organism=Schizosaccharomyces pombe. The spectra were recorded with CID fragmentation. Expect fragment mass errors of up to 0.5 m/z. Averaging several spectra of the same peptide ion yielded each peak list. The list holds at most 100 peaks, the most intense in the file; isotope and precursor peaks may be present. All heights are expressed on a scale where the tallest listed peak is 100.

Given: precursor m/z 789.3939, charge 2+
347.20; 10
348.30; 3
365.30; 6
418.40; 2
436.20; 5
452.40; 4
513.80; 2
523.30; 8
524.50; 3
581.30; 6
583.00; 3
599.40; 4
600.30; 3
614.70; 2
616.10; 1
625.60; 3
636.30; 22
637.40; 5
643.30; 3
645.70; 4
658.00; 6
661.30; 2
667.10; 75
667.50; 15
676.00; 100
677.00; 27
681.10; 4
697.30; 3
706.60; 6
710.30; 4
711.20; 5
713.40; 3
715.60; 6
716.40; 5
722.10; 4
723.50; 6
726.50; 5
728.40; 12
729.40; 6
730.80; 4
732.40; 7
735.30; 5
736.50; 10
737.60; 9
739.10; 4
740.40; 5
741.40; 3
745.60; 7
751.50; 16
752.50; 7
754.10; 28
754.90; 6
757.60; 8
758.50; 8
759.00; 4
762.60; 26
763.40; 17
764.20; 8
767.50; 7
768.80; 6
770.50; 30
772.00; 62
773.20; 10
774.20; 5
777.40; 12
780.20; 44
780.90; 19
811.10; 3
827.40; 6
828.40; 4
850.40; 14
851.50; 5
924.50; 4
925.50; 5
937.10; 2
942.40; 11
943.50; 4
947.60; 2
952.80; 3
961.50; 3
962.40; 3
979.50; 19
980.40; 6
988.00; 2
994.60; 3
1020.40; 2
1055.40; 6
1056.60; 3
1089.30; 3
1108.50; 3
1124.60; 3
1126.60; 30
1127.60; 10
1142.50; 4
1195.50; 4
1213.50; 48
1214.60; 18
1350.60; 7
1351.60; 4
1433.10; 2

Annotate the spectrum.
y4	436.20
y5 +S	523.30
y6 +L	636.30
y7 +D	751.50
y8 +V	850.40
y9 +E	979.50
y10 +F	1126.60
y11 +S	1213.50
y12 +H	1350.60
y12++	676.00
y13++ +L	732.40
b3 +NLH	365.30
b5 +SF	599.40
b6 +E	728.40
b7 +V	827.40
b8 +D	942.40
b10 +LS	1142.50
y9-H2O	961.50
y10-H2O	1108.50
y11-H2O	1195.50
y12-H2O++	667.10
b3-H2O	347.20
b5-H2O	581.30
b6-H2O	710.30
b6-NH3	711.20
b8-H2O	924.50
b10-H2O	1124.60
p-H2O++	780.20
y6 isotope	637.40
b6 isotope	729.40
y7 isotope	752.50
b7 isotope	828.40
y8 isotope	851.50
b8 isotope	943.50
y9 isotope	980.40
y10 isotope	1127.60
y11 isotope	1214.60
y12 isotope	1351.60

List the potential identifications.
#1 NLHSFEVDLSTTSK (99%)

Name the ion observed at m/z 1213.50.
What appears at m/z 1213.50 is y11, namely the last 11 residues (SFEVDLSTTSK), charge 1+.

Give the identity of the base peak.
The annotation at m/z 676.00 is y12++, which stands for the last 12 residues (HSFEVDLSTTSK), charge 2+.

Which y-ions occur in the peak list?
y4, y5, y6, y7, y8, y9, y10, y11, y12 and y13.

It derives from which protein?
Multifunctional tryptophan biosynthesis protein (trp1, Q92370), residues 452 to 465.